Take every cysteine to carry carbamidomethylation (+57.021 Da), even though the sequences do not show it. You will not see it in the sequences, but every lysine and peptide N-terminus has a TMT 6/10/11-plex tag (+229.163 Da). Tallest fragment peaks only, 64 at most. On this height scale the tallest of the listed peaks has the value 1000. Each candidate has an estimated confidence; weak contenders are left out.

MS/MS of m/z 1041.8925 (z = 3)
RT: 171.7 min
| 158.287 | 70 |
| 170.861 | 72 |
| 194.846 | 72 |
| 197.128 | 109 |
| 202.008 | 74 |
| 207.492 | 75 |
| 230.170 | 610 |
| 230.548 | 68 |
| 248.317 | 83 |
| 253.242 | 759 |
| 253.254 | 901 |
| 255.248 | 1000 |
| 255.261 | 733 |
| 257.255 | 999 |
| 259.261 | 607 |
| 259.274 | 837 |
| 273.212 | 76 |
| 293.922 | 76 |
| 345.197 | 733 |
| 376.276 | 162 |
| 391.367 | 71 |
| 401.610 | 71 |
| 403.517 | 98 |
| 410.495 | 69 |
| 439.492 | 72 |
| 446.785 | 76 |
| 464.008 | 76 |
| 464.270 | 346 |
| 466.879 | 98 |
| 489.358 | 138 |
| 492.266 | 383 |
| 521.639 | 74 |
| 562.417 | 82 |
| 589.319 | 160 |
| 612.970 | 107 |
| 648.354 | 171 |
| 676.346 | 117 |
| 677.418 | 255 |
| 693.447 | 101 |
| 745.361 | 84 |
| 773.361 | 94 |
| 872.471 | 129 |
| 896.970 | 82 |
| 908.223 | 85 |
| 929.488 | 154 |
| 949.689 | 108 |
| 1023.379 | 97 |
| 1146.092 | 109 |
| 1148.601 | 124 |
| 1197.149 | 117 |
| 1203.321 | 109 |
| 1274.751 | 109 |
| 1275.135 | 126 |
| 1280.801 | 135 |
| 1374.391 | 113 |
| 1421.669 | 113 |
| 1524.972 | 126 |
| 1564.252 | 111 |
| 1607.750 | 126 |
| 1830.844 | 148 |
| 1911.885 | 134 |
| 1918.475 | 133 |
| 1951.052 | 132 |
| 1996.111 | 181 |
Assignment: DFPSPVGLAAGFDKDGEAVDGMLK (90%)
Molecular formula: C132[13C]12H226N29[15N]3O42S
Calculated monoisotopic mass: 3122.6567 Da
Precursor mass error: -0.3 ppm
Protein match: Dihydroorotate dehydrogenase (MGAL_10B048542, A0A8B6D674)
Location: 90-113
Observed mass: 3122.656 Da
Stretches of unproven order: P5-V6, L8-D15, G16-D20, G21-M22
Fragment ions: cleaved tag at 230.170 | b(1) at 345.197 | y(1) at 376.276 | a(2) at 464.270 | y(2) at 489.358 | b(2) at 492.266 | b(3) at 589.319 | a(4) at 648.354 | b(4) at 676.346 | y(4) at 677.418 | b(6) at 872.471 | b(7) at 929.488 | y(9) at 1148.601

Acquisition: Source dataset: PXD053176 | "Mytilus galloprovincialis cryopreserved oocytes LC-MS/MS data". The biological source of the sample is Mytilus galloprovincialis. Recorded for this sample: material: oocytes; multiplexed conditions: seawater control, DMSO 1.5 M, ethylene glycol 1.5 M, each cryoprotectant with flash freezing or monitored slow freezing; fraction: 5. Protease used: trypsin. Instrument for these spectra: LTQ Orbitrap Elite.